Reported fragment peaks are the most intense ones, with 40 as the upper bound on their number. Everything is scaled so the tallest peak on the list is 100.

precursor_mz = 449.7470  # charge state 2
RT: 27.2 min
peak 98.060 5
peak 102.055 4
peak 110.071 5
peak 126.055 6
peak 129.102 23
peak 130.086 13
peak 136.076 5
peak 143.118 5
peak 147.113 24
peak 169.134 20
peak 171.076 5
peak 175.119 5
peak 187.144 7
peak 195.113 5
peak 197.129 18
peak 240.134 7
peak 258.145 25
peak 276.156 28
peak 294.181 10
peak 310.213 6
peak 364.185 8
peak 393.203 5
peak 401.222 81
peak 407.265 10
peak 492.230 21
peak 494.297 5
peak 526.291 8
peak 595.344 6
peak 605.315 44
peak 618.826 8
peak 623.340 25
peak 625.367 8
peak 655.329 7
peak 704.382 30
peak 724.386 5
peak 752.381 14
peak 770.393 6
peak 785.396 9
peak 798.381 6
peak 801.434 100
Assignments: [(147.113, "y(1) +K"), (276.156, "y(2) +E"), (492.230, "y(4) +SE"), (605.315, "y(5) +I"), (704.382, "y(6) +V"), (801.434, "y(7) +P"), (401.222, "y(7)^2+"), (195.113, "b(2) +PP"), (294.181, "b(3) +V"), (407.265, "b(4) +I"), (494.297, "b(5) +S"), (623.340, "b(6) +E"), (752.381, "b(7) +E"), (129.102, "y(1)-18"), (130.086, "y(1)-17"), (258.145, "y(2)-18"), (595.344, "a(6)"), (724.386, "a(7)"), (169.134, "int PV-28"), (197.129, "int PV"), (310.213, "int PVI"), (526.291, "int PVISE"), (655.329, "int PVISEE"), (102.055, "imm E")]
Best hit: PPVISEEK
Est. probability: 99%
Mods: none; Chemical formula: C40H67N9O14; Bonds covered: 7 of 7; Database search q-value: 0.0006; Source protein: Latent-transforming growth factor beta-binding protein 1 (LTBP1, Q14766); Precursor neutral mass: 897.479 Da; Termini: one end was not made by the enzyme; Stretches of unproven order: none

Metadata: Organism: Homo sapiens. The protease here was trypsin. Acquisition details: instrument Orbitrap Fusion Lumos, fragmentation HCD.